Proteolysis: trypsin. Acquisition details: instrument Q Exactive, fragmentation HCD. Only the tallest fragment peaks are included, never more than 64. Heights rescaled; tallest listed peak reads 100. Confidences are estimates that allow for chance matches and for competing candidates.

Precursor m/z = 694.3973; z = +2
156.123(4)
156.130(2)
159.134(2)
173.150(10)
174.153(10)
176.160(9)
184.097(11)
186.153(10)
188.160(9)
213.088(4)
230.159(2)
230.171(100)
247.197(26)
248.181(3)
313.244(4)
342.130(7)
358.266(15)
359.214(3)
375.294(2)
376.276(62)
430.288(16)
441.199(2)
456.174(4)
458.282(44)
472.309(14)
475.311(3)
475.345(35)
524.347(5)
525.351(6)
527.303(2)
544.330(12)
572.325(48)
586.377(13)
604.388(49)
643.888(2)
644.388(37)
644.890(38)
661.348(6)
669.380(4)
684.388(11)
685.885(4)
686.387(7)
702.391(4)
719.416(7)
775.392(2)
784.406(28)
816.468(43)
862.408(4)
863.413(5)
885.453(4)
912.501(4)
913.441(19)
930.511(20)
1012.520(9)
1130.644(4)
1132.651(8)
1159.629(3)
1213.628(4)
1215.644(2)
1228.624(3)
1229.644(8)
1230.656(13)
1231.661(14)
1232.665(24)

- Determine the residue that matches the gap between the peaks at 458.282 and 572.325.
  It works out to 114.043, which fits asparagine (N) (residue mass 114.043).

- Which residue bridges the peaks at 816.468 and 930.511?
  Here the gap is 114.043, a match for asparagine (N) with its residue mass of 114.043.

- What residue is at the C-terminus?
  K, that is, lysine.

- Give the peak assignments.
  376.276,y1 +K[+229.1629]
475.345,y2 +V
604.388,y3 +E
719.416,y4 +D
816.468,y5 +P
930.511,y6 +N
458.282,b1 +[+229.1629]-K[+100.0160]
572.325,b2 +N
669.380,b3 +P
784.406,b4 +D
913.441,b5 +E
1012.520,b6 +V
358.266,y1-H2O
586.377,y3-H2O
702.391,y4-NH3
912.501,y6-H2O
430.288,a1
544.330,a2
885.453,a5
685.885,precursor-NH3 2+
213.088,internal PD
342.130,internal PDE
441.199,internal PDEV
456.174,internal NPDE
230.171,tag ion

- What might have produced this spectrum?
  [+229.1629]-K[+100.0160]NPDEVK[+229.1629] (confidence 90%)